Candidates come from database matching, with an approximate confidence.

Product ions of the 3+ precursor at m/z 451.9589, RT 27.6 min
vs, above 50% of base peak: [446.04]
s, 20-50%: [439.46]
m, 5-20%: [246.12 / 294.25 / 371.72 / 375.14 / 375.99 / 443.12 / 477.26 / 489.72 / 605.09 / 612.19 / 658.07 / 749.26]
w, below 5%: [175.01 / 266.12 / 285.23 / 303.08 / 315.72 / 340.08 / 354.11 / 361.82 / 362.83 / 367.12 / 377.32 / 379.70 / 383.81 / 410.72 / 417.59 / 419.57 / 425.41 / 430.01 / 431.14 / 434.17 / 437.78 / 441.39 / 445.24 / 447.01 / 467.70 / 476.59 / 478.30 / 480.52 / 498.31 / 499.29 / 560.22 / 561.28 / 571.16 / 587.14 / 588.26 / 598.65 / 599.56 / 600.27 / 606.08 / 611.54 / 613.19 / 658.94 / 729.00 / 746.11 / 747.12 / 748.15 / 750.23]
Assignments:
477.26,y2
605.09,y3
371.72,y4²⁺
499.29,b3
612.19,b4
749.26,b5
375.14,b5²⁺
439.46,b6²⁺
489.72,b7²⁺
587.14,y3-H2O
446.04,precursor-H2O³⁺
478.30,y2 iso1
588.26,y3-H2O iso1
606.08,y3 iso1
613.19,b4 iso1
750.23,b5 iso1
Candidate: [TMT6plex]-VAVIHQTK[TMT6plex] (95%)
PTMs: a TMT 6/10/11-plex tag on the N-terminus and a TMT 6/10/11-plex tag on K8
Monoisotopic mass: 1352.8546 Da
Matched intensity: 64%
Protein match: Elongation factor-like GTPase 1 (Efl1, Q8C0D5)
Species: Mus musculus
Neutral mass: 1352.855 Da
Stretches of unproven order: V1-V3

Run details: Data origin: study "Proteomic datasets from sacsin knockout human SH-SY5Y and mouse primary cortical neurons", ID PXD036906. Taxonomy: Mus musculus. Enzyme used for proteolysis: trypsin. Acquired with CID fragmentation. Fragment tolerance: 0.5 m/z.